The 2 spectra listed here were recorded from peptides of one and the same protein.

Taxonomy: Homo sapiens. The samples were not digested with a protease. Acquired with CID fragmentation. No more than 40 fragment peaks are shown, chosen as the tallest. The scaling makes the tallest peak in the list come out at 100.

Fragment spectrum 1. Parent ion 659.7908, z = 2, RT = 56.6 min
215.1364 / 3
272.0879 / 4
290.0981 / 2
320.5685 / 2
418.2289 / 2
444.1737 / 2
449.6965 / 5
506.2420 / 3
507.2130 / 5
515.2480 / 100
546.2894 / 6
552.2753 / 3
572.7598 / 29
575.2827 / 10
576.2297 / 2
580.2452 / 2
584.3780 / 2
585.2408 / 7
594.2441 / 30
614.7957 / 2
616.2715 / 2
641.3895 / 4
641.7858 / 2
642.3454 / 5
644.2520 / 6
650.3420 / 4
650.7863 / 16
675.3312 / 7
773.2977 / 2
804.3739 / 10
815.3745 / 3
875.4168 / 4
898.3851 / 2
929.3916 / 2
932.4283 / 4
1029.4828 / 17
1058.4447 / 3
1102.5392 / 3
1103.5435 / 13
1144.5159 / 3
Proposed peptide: SSDPGAEEREEL (confidence 99%)
Fragment ions: 546.29 = y4, 675.33 = y5, 804.37 = y6, 875.42 = y7, 932.43 = y8, 1029.48 = y9, 515.25 = y9^2+, 1144.52 = y10, 572.76 = y10^2+, 616.27 = y11^2+, 290.10 = b3, 444.17 = b5, 644.25 = b7, 773.30 = b8, 929.39 = b9, 1058.44 = b10, 594.24 = b11^2+, 506.24 = y9-18^2+, 272.09 = b3-18, 585.24 = b11-18^2+, 650.79 = p-18^2+

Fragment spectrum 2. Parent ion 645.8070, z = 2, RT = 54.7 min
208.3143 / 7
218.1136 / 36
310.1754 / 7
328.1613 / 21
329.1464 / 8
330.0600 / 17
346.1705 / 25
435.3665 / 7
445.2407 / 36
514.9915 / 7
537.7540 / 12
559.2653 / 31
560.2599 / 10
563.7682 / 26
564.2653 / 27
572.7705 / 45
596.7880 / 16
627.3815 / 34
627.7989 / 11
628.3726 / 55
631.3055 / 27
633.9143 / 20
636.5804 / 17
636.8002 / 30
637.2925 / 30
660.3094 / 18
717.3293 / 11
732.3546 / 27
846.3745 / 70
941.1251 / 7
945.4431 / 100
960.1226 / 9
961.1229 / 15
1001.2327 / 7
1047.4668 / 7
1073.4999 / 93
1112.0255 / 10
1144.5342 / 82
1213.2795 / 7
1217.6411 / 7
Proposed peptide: SRWETGEVQAQ (confidence 99%)
Fragment ions: 218.11 = y2, 346.17 = y3, 445.24 = y4, 631.31 = y6, 732.35 = y7, 1047.47 = y9, 559.27 = b4, 660.31 = b5, 717.33 = b6, 846.37 = b7, 945.44 = b8, 1073.50 = b9, 1144.53 = b10, 572.77 = b10^2+, 328.16 = y3-18, 329.15 = y3-17, 563.77 = b10-18^2+, 564.27 = b10-17^2+, 636.80 = p-18^2+, 637.29 = p-17^2+

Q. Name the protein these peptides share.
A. Lymphocyte-specific protein 1 (LSP1, P33241).

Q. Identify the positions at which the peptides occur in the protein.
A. SSDPGAEEREEL (5-16), SRWETGEVQAQ (265-275).

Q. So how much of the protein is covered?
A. 23 of 339 residues (7%).